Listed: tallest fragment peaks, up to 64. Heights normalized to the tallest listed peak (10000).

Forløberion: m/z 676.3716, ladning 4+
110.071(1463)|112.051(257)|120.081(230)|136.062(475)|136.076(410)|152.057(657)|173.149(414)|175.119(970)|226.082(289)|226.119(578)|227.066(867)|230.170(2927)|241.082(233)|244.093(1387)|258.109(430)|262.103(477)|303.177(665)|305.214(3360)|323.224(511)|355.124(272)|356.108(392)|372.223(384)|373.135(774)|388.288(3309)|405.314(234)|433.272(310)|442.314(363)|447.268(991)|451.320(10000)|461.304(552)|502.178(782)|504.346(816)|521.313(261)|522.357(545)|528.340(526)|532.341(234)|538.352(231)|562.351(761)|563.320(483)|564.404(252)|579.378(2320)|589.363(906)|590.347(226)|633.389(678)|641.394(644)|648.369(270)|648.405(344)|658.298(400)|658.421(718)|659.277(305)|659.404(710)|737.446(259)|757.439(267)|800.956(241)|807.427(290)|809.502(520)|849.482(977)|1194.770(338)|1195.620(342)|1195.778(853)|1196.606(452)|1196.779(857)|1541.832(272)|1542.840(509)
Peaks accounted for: 451.320: y1 +K(tmtpro), 442.314: y2^2+ +K(tmtpro), 528.340: y4^2+ +GD, 757.439: y8^2+, 800.956: y9^2+ +S, 849.482: y10^2+ +P, 373.135: b3 +(ac)-SDQ, 502.178: b4 +E, 633.389: y6-18^2+, 227.066: b2-18, 355.124: b3-18, 356.108: b3-17, 305.214: intact tag
Leading candidate: (ac)-SDQEAK(tmtpro)PSTEDLGDK(tmtpro)K(tmtpro)
Conf.: 0.99
Formula: C97[13C]21H195N23[15N]6O41 | Monoisotopic mass: 2701.4592 Da | Bonds covered: 8 of 15 | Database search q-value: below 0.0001 | Protein match: Small ubiquitin-related modifier 1 (SUMO1, P63165) | Measured neutral mass: 2701.457 Da

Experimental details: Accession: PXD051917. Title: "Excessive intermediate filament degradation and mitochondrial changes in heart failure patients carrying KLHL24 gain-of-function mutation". The sample analysed here came from Homo sapiens. Digestion protease: trypsin. Note that the data were acquired on Orbitrap Exploris 480 with HCD fragmentation.